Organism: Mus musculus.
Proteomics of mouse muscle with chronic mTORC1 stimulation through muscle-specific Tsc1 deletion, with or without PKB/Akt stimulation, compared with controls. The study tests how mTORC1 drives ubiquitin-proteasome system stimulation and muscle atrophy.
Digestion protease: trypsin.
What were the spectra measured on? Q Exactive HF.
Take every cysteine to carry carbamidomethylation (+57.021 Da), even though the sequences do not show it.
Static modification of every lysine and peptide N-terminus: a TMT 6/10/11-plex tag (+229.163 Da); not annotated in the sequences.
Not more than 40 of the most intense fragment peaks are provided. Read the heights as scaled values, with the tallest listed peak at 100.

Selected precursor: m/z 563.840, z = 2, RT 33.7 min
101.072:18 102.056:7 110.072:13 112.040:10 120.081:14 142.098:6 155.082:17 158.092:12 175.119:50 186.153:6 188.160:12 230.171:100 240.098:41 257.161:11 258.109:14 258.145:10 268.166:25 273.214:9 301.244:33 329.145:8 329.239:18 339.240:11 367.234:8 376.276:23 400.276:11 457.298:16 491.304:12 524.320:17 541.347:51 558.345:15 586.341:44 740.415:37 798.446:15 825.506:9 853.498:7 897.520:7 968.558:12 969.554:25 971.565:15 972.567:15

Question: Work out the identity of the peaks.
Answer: immonium E (102.056), internal PG (155.082), y1-NH3 (158.092), y1 (175.119), tag ion (230.171), internal AGE-H2O (240.098), y2-NH3 (257.161), internal AGE (258.109), internal PGL (268.166), a1 (301.244), b1 (329.239), internal PGLV (367.234), b2 (400.276), b3 (457.298), y5-NH3 (524.320), y5 (541.347), a4 (558.345), b4 (586.341), b6 (740.415), y8 (798.446), a7 (825.506), b7 (853.498)

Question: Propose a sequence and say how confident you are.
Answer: {"VAGEPGLVR": "90%"}

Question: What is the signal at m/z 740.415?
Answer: Assignment for m/z 740.415: b6, i.e. the first 6 residues (VAGEPG), charge 1+.

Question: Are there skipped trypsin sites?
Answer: Zero missed sites.

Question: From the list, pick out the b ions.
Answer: b1, b2, b3, b4, b6 and b7.

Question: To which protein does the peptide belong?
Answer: Striated muscle-specific serine/threonine-protein kinase (Speg, Q62407), residues 2402 to 2410.